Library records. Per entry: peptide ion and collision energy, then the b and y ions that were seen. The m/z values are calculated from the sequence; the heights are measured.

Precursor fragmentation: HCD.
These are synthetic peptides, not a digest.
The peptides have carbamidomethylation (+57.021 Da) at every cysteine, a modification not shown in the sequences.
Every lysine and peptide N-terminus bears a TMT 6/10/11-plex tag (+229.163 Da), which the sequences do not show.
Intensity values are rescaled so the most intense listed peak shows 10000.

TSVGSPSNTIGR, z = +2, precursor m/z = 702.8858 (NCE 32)
175.12	4839 y1
232.14	1290 y2
331.22	5161 b1
345.22	968 y3
418.25	5161 b2
446.27	2258 y4
517.32	5483 b3
560.32	323 y5
574.34	3225 b4
647.35	645 y6
661.37	10000 b5
744.40	5483 y7
831.43	1936 y8
845.46	2258 b7
888.45	9033 y9
959.50	2903 b8
987.52	3225 y10
1060.55	3547 b9
1074.55	8389 y11
1173.63	1290 b10
1230.65	3225 b11

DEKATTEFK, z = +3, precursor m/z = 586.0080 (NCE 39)
345.20	8301 b1
376.28	10000 y1
416.25	2600 b3^2
451.77	3301 b4^2
474.24	3201 b2
502.29	3101 b5^2
523.34	6201 y2
552.82	1500 b6^2
617.34	5898 b7^2
641.89	2100 y7^2
652.39	2800 y3
690.87	2000 b8^2
706.41	4500 y8^2
753.43	3501 y4
854.48	2600 y5
902.53	500 b4
925.52	2300 y6
1233.67	600 b7

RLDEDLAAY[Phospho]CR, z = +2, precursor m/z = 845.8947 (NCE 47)
175.12	6899 y1
335.15	1899 y2
386.27	2900 b1
429.73	10000 b5^2
486.27	1801 b6^2
499.36	800 b2
521.79	1700 b7^2
557.31	800 b8^2
578.18	500 y3
614.38	3401 b3
649.22	800 y4
720.25	900 y5
743.42	1100 b4
833.34	2400 y6
858.45	4199 b5
948.36	400 y7
971.54	800 b6
1042.57	600 b7
1077.41	300 y8
1113.61	400 b8

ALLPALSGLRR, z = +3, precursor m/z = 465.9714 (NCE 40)
175.12	5000 y1
251.17	400 y4^2
294.68	900 y5^2
301.21	3101 b1
331.22	200 y2
351.22	600 y6^2
386.74	100 y7^2
414.29	7598 b2
435.27	2400 y8^2
444.30	100 y3
491.81	500 y9^2
501.33	700 y4
527.38	10000 b3
548.35	300 y10^2
588.36	1400 y5
611.40	400 b10^2
624.43	400 b4
695.47	2500 b5
701.44	500 y6
772.48	300 y7
808.55	100 b6
869.53	800 y8